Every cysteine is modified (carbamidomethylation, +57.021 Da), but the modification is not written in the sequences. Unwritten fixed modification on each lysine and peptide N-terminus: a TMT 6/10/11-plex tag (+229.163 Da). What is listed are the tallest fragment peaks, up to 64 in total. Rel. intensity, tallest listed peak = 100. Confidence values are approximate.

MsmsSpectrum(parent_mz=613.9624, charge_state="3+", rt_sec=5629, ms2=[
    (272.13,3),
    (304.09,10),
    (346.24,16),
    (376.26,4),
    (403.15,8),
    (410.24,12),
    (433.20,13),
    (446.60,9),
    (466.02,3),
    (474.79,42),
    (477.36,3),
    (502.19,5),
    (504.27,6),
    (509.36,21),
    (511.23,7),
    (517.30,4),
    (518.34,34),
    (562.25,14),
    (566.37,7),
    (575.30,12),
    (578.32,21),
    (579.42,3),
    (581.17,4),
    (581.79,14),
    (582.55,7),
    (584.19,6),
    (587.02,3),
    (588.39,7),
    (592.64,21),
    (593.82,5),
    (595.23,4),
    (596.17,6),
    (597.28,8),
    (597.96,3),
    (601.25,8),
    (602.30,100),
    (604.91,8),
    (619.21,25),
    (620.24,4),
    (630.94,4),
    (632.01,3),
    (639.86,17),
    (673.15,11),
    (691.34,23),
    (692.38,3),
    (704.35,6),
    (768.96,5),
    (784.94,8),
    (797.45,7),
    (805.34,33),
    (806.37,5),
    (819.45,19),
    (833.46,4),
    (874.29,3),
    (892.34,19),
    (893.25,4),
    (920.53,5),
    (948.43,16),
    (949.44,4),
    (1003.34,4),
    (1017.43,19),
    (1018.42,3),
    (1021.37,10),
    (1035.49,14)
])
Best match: NSFLQESWGEEER (secure, 99%)
Theoretical neutral mass: 1838.8638 Da; Precursor mass error: +0.9 ppm; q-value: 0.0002; Protein match: Galectin-8 (LGALS8, O00214); Location: 242-254; Neutral mass: 1838.865 Da
Annotation: 602.30 b(8)-18^2 | 474.79 b(6)^2 | 518.34 b(7)^2 | 805.34 y(6) | 619.21 y(5) | 691.34 b(4) | 509.36 b(7)-18^2 | 578.32 b(3) | 892.34 y(7) | 819.45 b(5) | 639.86 b(9)^2 | 346.24 b(4)^2 | 948.43 b(6) | 1035.49 b(7) | 562.25 y(4) | 433.20 y(3) | 410.24 b(5)^2 | 575.30 y(9)^2 | 304.09 y(2) | 1021.37 y(8) | 446.60 y(7)^2 | 601.25 y(5)-18 | 511.23 y(8)^2 | 704.35 b(10)^2 | 806.37 y(6) iso1 | 768.96 b(11)^2 | 1003.34 y(8)-18 | 949.44 b(6) iso1 | 620.24 y(5) iso1 | 893.25 y(7) iso1 | 833.46 b(12)^2 | 579.42 b(3) iso1 | 874.29 y(7)-18 | 692.38 b(4) iso1

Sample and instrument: Sample organism: Homo sapiens. The sample: run type: fraction series; strain: Jurkat; material: cells; health: T-cell acute lymphoblastic leukemia cell line; time: 4 hours; tmt channels: vehicle (DMSO) x3, ALV1 1 µM, ALV2 1 µM; fraction: 1. The protein sample was treated with trypsin for digestion. The fragmentation method was CID, and the measurements were made on Orbitrap Fusion Lumos. Fragment m/z values are accurate only to about 0.5.